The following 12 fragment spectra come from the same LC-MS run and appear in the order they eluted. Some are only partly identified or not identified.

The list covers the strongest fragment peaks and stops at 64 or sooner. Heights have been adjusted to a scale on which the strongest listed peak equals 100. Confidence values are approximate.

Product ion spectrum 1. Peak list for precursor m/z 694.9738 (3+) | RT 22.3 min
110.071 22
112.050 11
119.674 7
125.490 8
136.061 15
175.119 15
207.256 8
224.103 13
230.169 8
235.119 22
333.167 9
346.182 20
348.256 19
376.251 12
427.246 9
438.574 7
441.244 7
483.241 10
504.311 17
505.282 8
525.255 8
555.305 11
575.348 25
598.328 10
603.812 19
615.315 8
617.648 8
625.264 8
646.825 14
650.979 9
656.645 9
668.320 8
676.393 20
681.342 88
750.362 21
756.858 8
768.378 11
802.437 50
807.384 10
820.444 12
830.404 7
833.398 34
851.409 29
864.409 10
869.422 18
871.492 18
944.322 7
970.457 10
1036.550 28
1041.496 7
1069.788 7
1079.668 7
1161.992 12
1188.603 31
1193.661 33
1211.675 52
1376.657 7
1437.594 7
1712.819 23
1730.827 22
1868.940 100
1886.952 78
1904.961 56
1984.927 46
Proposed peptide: [TMTpro]-AQATGS[Phospho]PHTS[Phospho]PTHGGGR
Confidence in the match: 0.90
Not ruled out: [TMTpro]-AQATGS[Phospho]PHT[Phospho]SPTHGGGR - 0.05
The fragments leave the site open.
Mods: a TMTpro tag on the N-terminus, phosphorylation on S6 and phosphorylation on S10; Formula: C73[13C]7H130N26[15N]2O33P2; Mass error: -0.5 ppm; Bonds covered: 8 of 16
Ions assigned, assuming the first: 110.071 is imm. H, 175.119 is y1, 346.182 is y4, 348.256 is a1, 376.251 is b1, 483.241 is y5, 504.311 is b2, 575.348 is b3, 676.393 is b4, 681.342 is y7, 750.362 is y8-H3PO4, 802.437 is b6-H3PO4, 851.409 is y9-H3PO4, 1036.550 is b8-H3PO4

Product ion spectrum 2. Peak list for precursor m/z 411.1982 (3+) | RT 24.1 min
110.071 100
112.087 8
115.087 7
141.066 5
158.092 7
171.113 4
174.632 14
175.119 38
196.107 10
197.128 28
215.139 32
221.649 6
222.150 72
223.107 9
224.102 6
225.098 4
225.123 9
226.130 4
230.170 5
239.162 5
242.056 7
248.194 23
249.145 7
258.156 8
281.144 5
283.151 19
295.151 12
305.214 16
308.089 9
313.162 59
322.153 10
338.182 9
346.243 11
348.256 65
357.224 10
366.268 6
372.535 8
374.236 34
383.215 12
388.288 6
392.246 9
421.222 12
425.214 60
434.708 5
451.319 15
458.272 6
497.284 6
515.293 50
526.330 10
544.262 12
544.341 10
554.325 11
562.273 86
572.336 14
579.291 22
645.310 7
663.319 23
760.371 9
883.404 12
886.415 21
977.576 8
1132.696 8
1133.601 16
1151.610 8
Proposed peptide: [TMTpro]-S[Phospho]PTHSYR
Confidence in the match: 0.98
Mods: a TMTpro tag on the N-terminus and phosphorylation on S1; Formula: C44[13C]7H80N13[15N]2O18P; Mass error: +0.7 ppm; Bonds covered: 6 of 6
Ions assigned: 110.071 is imm. H, 112.087 is imm. R-NH3, 158.092 is y1-NH3, 175.119 is y1, 305.214 is intact tag, 338.182 is y2, 425.214 is y3, 544.262 is y4-H2O, 562.273 is y4, 572.336 is b3-H3PO4, 645.310 is y5-H2O, 663.319 is y5, 760.371 is y6

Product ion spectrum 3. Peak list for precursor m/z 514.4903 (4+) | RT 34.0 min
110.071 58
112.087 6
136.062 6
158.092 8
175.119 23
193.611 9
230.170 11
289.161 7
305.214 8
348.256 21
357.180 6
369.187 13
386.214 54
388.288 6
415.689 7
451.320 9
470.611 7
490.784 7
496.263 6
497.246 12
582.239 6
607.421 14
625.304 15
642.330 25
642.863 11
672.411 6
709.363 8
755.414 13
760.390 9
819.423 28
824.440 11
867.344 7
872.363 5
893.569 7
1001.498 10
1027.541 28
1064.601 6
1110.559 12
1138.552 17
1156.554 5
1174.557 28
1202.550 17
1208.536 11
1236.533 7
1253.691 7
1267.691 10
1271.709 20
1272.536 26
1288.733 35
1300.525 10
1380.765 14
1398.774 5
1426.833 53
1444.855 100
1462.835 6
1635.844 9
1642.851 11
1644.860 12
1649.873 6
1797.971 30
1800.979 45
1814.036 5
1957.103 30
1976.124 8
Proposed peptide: [TMTpro]-RDS[Phospho]DM[Oxidation]TGHIQQPGGR
Confidence in the match: 0.80
Not ruled out: [TMTpro]-RDSDM[Oxidation]T[Phospho]GHIQQPGGR - 0.15
The fragments leave the site open.
Species: Rattus norvegicus
Ions assigned, assuming the first: 110.071 is imm. H, 112.087 is imm. R-NH3, 158.092 is y1-NH3, 175.119 is y1, 193.611 is y4++, 289.161 is y3, 305.214 is intact tag, 369.187 is y4-NH3, 386.214 is y4, 497.246 is y5-NH3, 582.239 is b7++, 625.304 is y6-NH3, 642.330 is y6, 755.414 is y7, 760.390 is b4-H3PO4, 1202.550 is b8-H3PO4, 1236.533 is b8-CH4SO, 1272.536 is a8, 1300.525 is b8

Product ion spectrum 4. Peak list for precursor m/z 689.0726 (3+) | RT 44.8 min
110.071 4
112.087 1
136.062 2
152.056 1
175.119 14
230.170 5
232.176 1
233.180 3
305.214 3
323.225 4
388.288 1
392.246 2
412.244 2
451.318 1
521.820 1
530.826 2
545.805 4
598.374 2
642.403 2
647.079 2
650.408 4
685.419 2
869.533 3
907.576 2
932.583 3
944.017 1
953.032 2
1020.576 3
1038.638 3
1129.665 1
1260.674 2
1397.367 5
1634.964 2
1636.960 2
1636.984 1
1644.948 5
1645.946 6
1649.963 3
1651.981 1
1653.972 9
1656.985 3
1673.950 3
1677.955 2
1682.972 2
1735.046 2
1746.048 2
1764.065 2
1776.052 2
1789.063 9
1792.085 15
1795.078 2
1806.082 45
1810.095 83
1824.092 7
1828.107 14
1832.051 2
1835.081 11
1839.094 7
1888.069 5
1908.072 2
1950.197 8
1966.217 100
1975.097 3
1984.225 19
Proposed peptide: [TMTpro]-TK[TMTpro]S[Phospho]QPK[TMTpro]LDR
Confidence in the match: 0.80
Not ruled out: [TMTpro]-T[Phospho]K[TMTpro]SQPK[TMTpro]LDR - 0.10
The fragments leave the site open.
Ions assigned, assuming the first: 112.087 is imm. R-NH3, 175.119 is y1, 305.214 is intact tag, 521.820 is y6-H2O++, 530.826 is y6++, 907.576 is b3-H3PO4, 932.583 is y5, 1129.665 is y7-H3PO4, 1644.948 is b6-H2O, 1645.946 is b6-NH3, 1776.052 is b7

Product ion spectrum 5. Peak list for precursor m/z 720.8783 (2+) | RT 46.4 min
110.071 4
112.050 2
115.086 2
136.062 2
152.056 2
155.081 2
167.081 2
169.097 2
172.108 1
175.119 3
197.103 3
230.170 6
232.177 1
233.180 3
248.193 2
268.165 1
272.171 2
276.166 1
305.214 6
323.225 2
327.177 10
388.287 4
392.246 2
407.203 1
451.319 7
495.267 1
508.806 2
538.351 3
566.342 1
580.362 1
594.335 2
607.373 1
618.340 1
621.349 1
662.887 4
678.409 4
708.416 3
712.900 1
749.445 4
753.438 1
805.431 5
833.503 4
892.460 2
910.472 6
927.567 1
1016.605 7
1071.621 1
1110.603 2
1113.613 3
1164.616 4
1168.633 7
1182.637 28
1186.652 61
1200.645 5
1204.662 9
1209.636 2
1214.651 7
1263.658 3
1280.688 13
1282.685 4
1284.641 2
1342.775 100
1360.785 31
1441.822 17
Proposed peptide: [Acetyl]-AGRPAVAAS[Phospho]SK[TMTpro]
Confidence in the match: 0.90
Mods: acetylation on the N-terminus, phosphorylation on S9 and a TMTpro tag on K11; Formula: C52[13C]7H103N16[15N]2O21P; Mass error: -2.6 ppm; Bonds covered: 5 of 10; Species: Rattus norvegicus
Ions assigned: 305.214 is intact tag, 327.177 is b3, 407.203 is b4-NH3, 451.319 is y1, 495.267 is b5, 508.806 is y8-H3PO4++, 538.351 is y2, 566.342 is a6, 594.335 is b6, 607.373 is y3-H3PO4, 678.409 is y4-H3PO4, 749.445 is y5-H3PO4, 805.431 is b9-H3PO4, 892.460 is b10-H3PO4, 1016.605 is y8-H3PO4

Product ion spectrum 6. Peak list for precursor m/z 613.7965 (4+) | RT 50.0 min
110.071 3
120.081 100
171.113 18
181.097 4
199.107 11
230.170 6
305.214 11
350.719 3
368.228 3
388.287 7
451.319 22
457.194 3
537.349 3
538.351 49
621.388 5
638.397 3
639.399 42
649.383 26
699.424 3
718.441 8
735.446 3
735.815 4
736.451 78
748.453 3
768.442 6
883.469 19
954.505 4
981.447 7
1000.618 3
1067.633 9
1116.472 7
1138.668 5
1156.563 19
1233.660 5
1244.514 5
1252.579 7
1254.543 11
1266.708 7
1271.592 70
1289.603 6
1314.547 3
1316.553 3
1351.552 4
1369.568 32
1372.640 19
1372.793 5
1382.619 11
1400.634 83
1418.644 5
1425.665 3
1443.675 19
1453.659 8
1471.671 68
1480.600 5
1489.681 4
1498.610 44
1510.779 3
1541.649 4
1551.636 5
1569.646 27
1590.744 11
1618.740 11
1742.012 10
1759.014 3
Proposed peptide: [TMTpro]-RTHS[Phospho]DASDDEAFPTSK[TMTpro]
Confidence in the match: 0.90
Mods: a TMTpro tag on the N-terminus, phosphorylation on S4 and a TMTpro tag on K16; Formula: C88[13C]14H161N24[15N]4O39P; Mass error: +0.2 ppm; Bonds covered: 10 of 15; Species: Rattus norvegicus
Ions assigned: 110.071 is imm. H, 120.081 is imm. F, 171.113 is internal-PT-CO, 181.097 is internal-PT-H2O, 199.107 is internal-PT, 305.214 is intact tag, 451.319 is y1, 457.194 is b9+++, 538.351 is y2, 621.388 is y3-H2O, 639.399 is y3, 699.424 is b3, 718.441 is y4-H2O, 736.451 is y4, 768.442 is b4-H3PO4, 883.469 is b5-H3PO4, 954.505 is b6-H3PO4, 981.447 is b5, 1156.563 is b8-H3PO4, 1254.543 is b8, 1271.592 is b9-H3PO4, 1351.552 is b9-H2O, 1369.568 is b9, 1400.634 is b10-H3PO4, 1471.671 is b11-H3PO4, 1480.600 is b10-H2O, 1498.610 is b10, 1541.649 is a11, 1551.636 is b11-H2O, 1569.646 is b11, 1618.740 is b12-H3PO4

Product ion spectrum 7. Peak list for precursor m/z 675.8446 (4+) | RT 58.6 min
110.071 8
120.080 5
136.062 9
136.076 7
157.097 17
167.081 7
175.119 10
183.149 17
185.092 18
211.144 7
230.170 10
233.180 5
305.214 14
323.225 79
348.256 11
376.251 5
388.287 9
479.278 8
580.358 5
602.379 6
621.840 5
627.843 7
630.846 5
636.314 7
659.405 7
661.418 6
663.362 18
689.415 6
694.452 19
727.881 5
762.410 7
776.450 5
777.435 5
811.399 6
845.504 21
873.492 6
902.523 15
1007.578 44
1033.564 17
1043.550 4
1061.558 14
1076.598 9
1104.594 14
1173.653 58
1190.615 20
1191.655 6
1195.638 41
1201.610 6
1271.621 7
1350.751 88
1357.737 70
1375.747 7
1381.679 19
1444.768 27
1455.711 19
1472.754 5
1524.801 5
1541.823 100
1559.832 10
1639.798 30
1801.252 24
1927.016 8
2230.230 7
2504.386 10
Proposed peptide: [TMTpro]-MGPSSSPIPSPSPS[Phospho]PTDSK[TMTpro]R
Confidence in the match: 0.90
Mods: a TMTpro tag on the N-terminus, phosphorylation on S14 and a TMTpro tag on K19; Formula: C100[13C]14H189N26[15N]4O40PS; Mass error: +0.2 ppm; Bonds covered: 6 of 19; Species: Rattus norvegicus
Ions assigned: 175.119 is y1, 305.214 is intact tag, 630.846 is y9-H3PO4++, 636.314 is y8++, 694.452 is y3, 811.399 is y12-H2O++, 1007.578 is y6, 1033.564 is a8, 1043.550 is b8-H2O, 1061.558 is b8, 1076.598 is y7-H3PO4, 1173.653 is y8-H3PO4, 1271.621 is y8, 1357.737 is y10-H3PO4, 1444.768 is y11-H3PO4, 1455.711 is y10, 1541.823 is y12-H3PO4, 1639.798 is y12

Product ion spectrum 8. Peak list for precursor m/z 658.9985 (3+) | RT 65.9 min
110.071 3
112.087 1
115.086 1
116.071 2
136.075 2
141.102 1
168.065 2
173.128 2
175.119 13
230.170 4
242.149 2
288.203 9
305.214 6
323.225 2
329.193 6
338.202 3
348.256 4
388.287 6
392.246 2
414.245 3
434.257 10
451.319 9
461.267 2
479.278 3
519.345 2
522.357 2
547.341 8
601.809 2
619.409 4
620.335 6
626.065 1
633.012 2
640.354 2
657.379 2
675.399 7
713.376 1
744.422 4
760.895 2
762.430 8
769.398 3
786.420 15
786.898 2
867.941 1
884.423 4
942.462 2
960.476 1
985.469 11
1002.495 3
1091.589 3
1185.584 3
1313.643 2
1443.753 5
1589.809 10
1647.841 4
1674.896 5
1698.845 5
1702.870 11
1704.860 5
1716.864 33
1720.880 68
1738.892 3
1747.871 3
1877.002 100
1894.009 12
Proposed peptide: [TMTpro]-EIQSITDESRGS[Phospho]IR
Confidence in the match: 0.90
Not ruled out: [TMTpro]-EIQSITDES[Phospho]RGSIR - 0.10
The fragments leave the site open.
Mods: a TMTpro tag on the N-terminus and phosphorylation on S12; Formula: C72[13C]7H137N22[15N]2O32P; Mass error: -0.4 ppm; Bonds covered: 8 of 13; Species: Rattus norvegicus
Ions assigned, assuming the first: 112.087 is imm. R-NH3, 175.119 is y1, 288.203 is y2, 305.214 is intact tag, 329.193 is y6-H3PO4++, 414.245 is y4-H3PO4, 434.257 is b1, 519.345 is a2, 547.341 is b2, 601.809 is y11-H3PO4++, 675.399 is b3, 744.422 is b4-H2O, 760.895 is b11++, 762.430 is b4, 786.420 is y7-H3PO4, 1002.495 is y9-H3PO4, 1091.589 is b7, 1443.753 is y13-H3PO4, 1589.809 is b12-H3PO4

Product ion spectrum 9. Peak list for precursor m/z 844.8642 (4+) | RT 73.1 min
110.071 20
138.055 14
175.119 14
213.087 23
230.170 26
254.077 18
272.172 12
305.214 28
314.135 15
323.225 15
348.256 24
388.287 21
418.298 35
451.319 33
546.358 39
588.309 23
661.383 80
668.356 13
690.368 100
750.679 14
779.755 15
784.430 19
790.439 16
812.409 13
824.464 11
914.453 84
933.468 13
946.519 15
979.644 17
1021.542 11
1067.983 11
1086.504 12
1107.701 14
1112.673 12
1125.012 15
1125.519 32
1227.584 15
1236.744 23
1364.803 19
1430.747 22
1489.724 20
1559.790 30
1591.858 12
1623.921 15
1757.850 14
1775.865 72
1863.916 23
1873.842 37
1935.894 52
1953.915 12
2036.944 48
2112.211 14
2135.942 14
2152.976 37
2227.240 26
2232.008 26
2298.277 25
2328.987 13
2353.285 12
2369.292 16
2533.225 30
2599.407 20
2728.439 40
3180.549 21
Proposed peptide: [TMTpro]-LQDS[Phospho]SDPDTC[Carbamidomethyl]SEEEVSSRLS[Phospho]PPHSPR
Confidence in the match: 0.30
Not ruled out: [TMTpro]-LQDSS[Phospho]DPDTC[Carbamidomethyl]SEEEVSSRLS[Phospho]PPHSPR - 0.25; [TMTpro]-LQDS[Phospho]SDPDTC[Carbamidomethyl]SEEEVSS[Phospho]RLSPPHSPR - 0.05; [TMTpro]-LQDS[Phospho]SDPDTC[Carbamidomethyl]SEEEVS[Phospho]SRLSPPHSPR - 0.05
The fragments leave the site open.
Ions assigned, assuming the first: 110.071 is imm. H, 175.119 is y1, 272.172 is y2, 305.214 is intact tag, 314.135 is internal-PDT, 418.298 is b1, 546.358 is b2, 661.383 is b3, 690.368 is y6, 1125.012 is y20-H3PO4++, 1125.519 is y20-H3PO4++ isotope, 1430.747 is y13-H3PO4, 1559.790 is y14-H3PO4, 1775.865 is y16-H3PO4, 1873.842 is y16, 1935.894 is y17-H3PO4, 2036.944 is y18-H3PO4, 2328.987 is y20-H2O

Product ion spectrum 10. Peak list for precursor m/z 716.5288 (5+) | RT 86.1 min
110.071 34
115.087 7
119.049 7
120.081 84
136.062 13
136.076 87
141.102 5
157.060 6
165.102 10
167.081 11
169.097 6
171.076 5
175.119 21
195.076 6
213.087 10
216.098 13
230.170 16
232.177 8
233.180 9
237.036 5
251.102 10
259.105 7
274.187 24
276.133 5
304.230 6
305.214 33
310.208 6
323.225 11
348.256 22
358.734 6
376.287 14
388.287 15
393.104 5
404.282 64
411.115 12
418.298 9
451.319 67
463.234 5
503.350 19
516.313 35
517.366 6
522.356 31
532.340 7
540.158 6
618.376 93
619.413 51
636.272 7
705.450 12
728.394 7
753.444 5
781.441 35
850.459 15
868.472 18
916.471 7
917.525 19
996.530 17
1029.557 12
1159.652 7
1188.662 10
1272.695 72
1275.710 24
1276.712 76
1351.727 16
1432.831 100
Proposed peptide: [TMTpro]-VVDYSQFQES[Phospho]DDADEDYGRDSGPPAK[TMTpro]
Confidence in the match: 0.90
Mods: a TMTpro tag on the N-terminus, phosphorylation on S10 and a TMTpro tag on K26; Formula: C138[13C]14H227N34[15N]4O59P; Mass error: +1.6 ppm; Bonds covered: 12 of 25
Ions assigned: 120.081 is imm. F, 136.076 is imm. Y, 141.102 is internal-PA-CO, 169.097 is internal-PA, 216.098 is internal-SQ, 251.102 is internal-YS, 276.133 is internal-QF, 305.214 is intact tag, 310.208 is y3++, 358.734 is y4++, 376.287 is a1, 404.282 is b1, 451.319 is y1, 503.350 is b2, 522.356 is y2, 618.376 is b3, 619.413 is y3, 753.444 is a4, 781.441 is b4, 850.459 is b5-H2O, 868.472 is b5, 996.530 is b6, 1188.662 is y9, 1351.727 is y10

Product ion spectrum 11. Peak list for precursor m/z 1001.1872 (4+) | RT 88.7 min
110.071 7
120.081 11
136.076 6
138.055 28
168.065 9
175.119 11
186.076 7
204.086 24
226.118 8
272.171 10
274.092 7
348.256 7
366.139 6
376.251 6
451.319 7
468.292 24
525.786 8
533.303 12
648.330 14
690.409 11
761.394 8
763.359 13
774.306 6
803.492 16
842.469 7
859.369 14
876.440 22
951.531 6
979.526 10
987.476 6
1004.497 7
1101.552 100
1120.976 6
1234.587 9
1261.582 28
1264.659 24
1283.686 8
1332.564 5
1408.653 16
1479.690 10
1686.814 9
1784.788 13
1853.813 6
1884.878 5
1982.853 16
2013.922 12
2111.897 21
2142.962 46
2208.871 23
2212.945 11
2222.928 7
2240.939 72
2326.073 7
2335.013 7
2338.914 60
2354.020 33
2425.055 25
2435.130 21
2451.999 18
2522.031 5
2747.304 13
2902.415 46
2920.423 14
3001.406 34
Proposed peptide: [TMTpro]-ALHSEHAVDTHS[Phospho]DS[Phospho]EEELAAFC[Carbamidomethyl]PQLDDSTVAR
Confidence in the match: 0.55
Not ruled out: [TMTpro]-ALHSEHAVDT[Phospho]HSDS[Phospho]EEELAAFC[Carbamidomethyl]PQLDDSTVAR - 0.40
The fragments leave the site open.
Species: Rattus norvegicus
Ions assigned, assuming the first: 110.071 is imm. H, 120.081 is imm. F, 175.119 is y1, 226.118 is internal-PQ, 348.256 is a1, 376.251 is b1, 525.786 is b7++, 533.303 is y5, 648.330 is y6, 763.359 is y7, 842.469 is b5, 876.440 is y8, 951.531 is a6, 979.526 is b6, 987.476 is y9-NH3, 1004.497 is y9, 1101.552 is y10, 1120.976 is b17-H3PO4++, 1261.582 is y11, 1264.659 is b9, 1408.653 is y12, 1479.690 is y13, 1686.814 is b13-H3PO4, 1784.788 is b13, 1853.813 is b14-H3PO4, 1982.853 is b15-H3PO4, 2111.897 is b16-H3PO4, 2240.939 is b17-H3PO4, 2338.914 is b17, 2354.020 is b18-H3PO4, 2425.055 is b19-H3PO4, 2451.999 is b18

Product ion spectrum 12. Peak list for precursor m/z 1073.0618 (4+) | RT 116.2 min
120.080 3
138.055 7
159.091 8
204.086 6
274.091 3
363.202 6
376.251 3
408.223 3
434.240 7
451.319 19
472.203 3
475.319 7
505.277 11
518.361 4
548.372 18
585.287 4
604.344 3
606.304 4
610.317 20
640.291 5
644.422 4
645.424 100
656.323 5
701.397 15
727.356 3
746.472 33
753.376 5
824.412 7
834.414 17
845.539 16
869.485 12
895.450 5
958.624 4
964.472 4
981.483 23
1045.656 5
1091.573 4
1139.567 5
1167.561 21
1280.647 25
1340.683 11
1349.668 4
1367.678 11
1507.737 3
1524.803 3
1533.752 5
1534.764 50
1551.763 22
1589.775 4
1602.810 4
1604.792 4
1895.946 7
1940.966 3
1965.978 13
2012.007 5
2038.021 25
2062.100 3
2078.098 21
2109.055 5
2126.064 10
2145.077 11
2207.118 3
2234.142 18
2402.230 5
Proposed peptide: [TMTpro]-GEDLDFWLSTT[Phospho]PPPAAAPVPAPSTEGLAASIVTPPK[TMTpro]
Confidence in the match: 0.50
Not ruled out: [TMTpro]-GEDLDFWLSTTPPPAAAPVPAPS[Phospho]TEGLAASIVTPPK[TMTpro] - 0.15; [TMTpro]-GEDLDFWLSTTPPPAAAPVPAPST[Phospho]EGLAASIVTPPK[TMTpro] - 0.10; [TMTpro]-GEDLDFWLSTTPPPAAAPVPAPSTEGLAAS[Phospho]IVTPPK[TMTpro] - 0.05
The fragments leave the site open.
Species: Rattus norvegicus
Ions assigned, assuming the first: 120.080 is imm. F, 159.091 is imm. W, 363.202 is internal-PPPA, 408.223 is internal-PPAAA, 434.240 is internal-PPPAA, 451.319 is y1, 472.203 is internal-PSTEG, 505.277 is internal-PPPAAA, 548.372 is y2, 585.287 is internal-PSTEGL, 606.304 is b3, 645.424 is y3, 746.472 is y4, 834.414 is b5, 845.539 is y5, 958.624 is y6, 981.483 is b6, 1045.656 is y7, 1139.567 is a7, 1167.561 is b7, 1280.647 is b8, 1349.668 is b9-H2O, 1367.678 is b9, 1551.763 is b11-H3PO4

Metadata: Species of origin: Rattus norvegicus. Conditions of this sample: material: hippocampus; time: aged (70 weeks old at start); extract: phosphopeptide enrichment; tmt mix: ethanol gavage and water gavage rats; fraction: 4. Cleavage enzyme: trypsin. For these measurements the instrument was Q Exactive HF.